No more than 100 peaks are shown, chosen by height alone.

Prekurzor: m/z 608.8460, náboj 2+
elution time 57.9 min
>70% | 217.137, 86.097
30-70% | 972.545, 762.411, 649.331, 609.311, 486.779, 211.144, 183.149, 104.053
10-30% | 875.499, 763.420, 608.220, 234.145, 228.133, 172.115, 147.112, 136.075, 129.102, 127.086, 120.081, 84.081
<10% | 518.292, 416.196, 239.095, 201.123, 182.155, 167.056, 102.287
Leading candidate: MLPLLMNGLSK
How sure: 0.99
Modified residues: none
Mass error: +4.5 ppm
Intensity explained: 78%
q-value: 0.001
Species: Saccharomyces cerevisiae
Observed mass: 1215.677 Da
Marked peaks: 86.097 [L/I immonium], 217.137 [a2], 762.411 [y7], 183.149 [int(LP-CO)], 211.144 [int(LP)], 649.331 [y6], 104.053 [M immonium], 486.779 [y9++], 972.545 [y9], 147.112 [y1], 875.499 [y8], 763.420 [y7 iso1], 129.102 [y1-H2O], 84.081 [K-NH3 immonium], 234.145 [y2], 416.196 [int(LMNG)], 518.292 [y5], 201.123 [int(LS)]

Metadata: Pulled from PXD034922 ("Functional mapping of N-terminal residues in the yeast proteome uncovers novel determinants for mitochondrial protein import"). Organism of origin: Saccharomyces cerevisiae. Recorded for this sample: strain: BY4741; material: cells; genotype: ARD1-protein A tagged; treatment: bait Ard1p (NatA); extract: IgG affinity purification of translating ribosomes (sel-TRAP). For digestion, trypsin was used. Instrument: Q Exactive; fragmentation: HCD.